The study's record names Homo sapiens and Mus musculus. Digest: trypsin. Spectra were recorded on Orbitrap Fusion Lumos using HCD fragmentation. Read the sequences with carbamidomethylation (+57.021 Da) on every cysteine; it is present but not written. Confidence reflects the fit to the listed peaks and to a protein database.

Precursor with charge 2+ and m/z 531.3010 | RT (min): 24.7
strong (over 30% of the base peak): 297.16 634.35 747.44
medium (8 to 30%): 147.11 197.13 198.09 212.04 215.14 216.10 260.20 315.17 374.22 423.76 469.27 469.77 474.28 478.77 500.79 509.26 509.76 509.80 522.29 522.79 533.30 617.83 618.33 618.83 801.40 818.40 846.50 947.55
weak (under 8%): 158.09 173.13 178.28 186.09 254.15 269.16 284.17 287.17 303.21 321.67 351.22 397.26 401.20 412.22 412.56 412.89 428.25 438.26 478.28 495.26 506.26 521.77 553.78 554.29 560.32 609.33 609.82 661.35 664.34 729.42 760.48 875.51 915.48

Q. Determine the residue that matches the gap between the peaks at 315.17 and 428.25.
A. The distance between the peaks is 113.08, which fits the residue mass of leucine or isoleucine (L/I), 113.08.

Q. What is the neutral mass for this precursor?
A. Taking the proton mass 1.00728 off the m/z and then multiplying by 2 gives 1060.587 Da.

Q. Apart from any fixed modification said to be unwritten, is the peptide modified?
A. Yes, the peptide carries carbamylation on the N-terminus.

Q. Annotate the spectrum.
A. 147.11 = y1, 303.21 = y2, 533.30 = y4, 634.35 = y5, 747.44 = y6, 374.22 = y6++, 846.50 = y7, 423.76 = y7++, 947.55 = y8, 474.28 = y8++, 216.10 = b2, 315.17 = b3, 428.25 = b4, 915.48 = b8, 729.42 = y6-H2O, 198.09 = b2-H2O, 297.16 = b3-H2O, 287.17 = a3, 522.29 = p-H2O++, 522.79 = p-NH3++, 197.13 = internal LT-H2O, 215.14 = internal LT

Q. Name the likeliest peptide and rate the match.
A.
1) (+43.01)-ATVLTTERK, fairly high

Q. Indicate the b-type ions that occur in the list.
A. b2, b3, b4 and b8.

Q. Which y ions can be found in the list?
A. y1, y2, y4, y5, y6, y7 and y8.

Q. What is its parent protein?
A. Pre-mRNA-processing factor 19 (PRPF19, Q9UMS4, Homo sapiens), residues 180 to 188; number of other genes with the same peptide: 1.